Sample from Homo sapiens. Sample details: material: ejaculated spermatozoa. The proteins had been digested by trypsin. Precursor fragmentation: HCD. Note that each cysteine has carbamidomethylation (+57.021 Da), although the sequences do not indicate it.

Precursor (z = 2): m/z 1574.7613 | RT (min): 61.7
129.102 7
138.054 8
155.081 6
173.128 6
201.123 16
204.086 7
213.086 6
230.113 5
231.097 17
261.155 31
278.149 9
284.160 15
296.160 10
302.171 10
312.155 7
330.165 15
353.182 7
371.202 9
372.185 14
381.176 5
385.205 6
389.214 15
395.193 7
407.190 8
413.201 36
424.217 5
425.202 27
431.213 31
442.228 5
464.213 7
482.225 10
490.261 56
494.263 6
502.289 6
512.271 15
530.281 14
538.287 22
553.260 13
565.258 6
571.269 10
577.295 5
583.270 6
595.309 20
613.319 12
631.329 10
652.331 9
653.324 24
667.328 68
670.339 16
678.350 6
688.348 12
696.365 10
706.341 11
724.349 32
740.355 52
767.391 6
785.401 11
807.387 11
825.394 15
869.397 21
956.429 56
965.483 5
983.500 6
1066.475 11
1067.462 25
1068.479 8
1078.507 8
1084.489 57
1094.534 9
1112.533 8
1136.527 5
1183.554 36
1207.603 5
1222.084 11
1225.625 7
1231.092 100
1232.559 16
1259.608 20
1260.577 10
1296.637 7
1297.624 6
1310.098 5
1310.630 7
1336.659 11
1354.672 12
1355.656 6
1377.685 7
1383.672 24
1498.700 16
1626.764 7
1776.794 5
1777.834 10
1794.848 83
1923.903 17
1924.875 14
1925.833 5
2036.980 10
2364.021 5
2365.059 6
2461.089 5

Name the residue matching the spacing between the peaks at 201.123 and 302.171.
Observed 101.048, residue mass 101.048, matched to threonine (T).

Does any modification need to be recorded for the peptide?
No modifications to list.

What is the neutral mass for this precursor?
The calculation (m/z − 1.00728) × 2 returns 3147.508 Da.

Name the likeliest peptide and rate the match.
SLTEVTGPPTELEPAQDSLVQSESYTQNK
Est. probability: 99%

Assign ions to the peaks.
[(261.155, "y2 +NK"), (389.214, "y3 +Q"), (490.261, "y4 +T"), (653.324, "y5 +Y"), (740.355, "y6 +S"), (869.397, "y7 +E"), (956.429, "y8 +S"), (1084.489, "y9 +Q"), (1183.554, "y10 +V"), (1296.637, "y11 +L"), (1383.672, "y12 +S"), (1498.700, "y13 +D"), (1626.764, "y14 +Q"), (1794.848, "y16 +PA"), (1923.903, "y17 +E"), (2036.980, "y18 +L"), (1231.092, "y22(2+)"), (1259.608, "y23(2+) +G"), (201.123, "b2 +SL"), (302.171, "b3 +T"), (431.213, "b4 +E"), (530.281, "b5 +V"), (631.329, "b6 +T"), (688.348, "b7 +G"), (785.401, "b8 +P"), (983.500, "b10 +PT"), (1225.625, "b12 +EL"), (1354.672, "b13 +E"), (129.102, "y1-H2O"), (371.202, "y3-H2O"), (372.185, "y3-NH3"), (1066.475, "y9-H2O"), (1067.462, "y9-NH3"), (1777.834, "y16-NH3"), (1222.084, "y22-H2O(2+)"), (284.160, "b3-H2O"), (413.201, "b4-H2O"), (512.271, "b5-H2O"), (613.319, "b6-H2O"), (670.339, "b7-H2O"), (767.391, "b8-H2O"), (1094.534, "b11-H2O"), (1336.659, "b13-H2O"), (173.128, "a2"), (502.289, "a5"), (155.081, "int GP"), (213.086, "int TE-H2O"), (230.113, "int TQ"), (231.097, "int TE"), (278.149, "int PPT-H2O"), (296.160, "int PPT"), (312.155, "int TEV-H2O"), (330.165, "int TEV"), (353.182, "int TGPP"), (425.202, "int PPTE"), (538.287, "int PPTEL"), (667.328, "int PPTELE")]